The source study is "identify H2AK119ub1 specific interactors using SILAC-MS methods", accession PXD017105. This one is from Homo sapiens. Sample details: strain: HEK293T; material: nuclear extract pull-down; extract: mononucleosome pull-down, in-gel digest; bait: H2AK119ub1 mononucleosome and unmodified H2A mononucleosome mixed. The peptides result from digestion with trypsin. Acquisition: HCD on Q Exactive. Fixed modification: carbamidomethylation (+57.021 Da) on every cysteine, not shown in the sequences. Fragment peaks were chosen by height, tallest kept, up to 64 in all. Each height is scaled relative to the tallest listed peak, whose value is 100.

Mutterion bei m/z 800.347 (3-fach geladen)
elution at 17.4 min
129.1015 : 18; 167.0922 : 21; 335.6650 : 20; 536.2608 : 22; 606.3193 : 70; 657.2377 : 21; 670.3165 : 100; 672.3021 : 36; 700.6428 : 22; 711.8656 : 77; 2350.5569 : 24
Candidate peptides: {"SEDGTPAEDGTPAATGGSQPPSM(+15.99)GR(+10.01)": "55%"}
Labelled peaks: {"335.67": "y6^2", "606.32": "y6-CH4SO", "670.32": "y6"}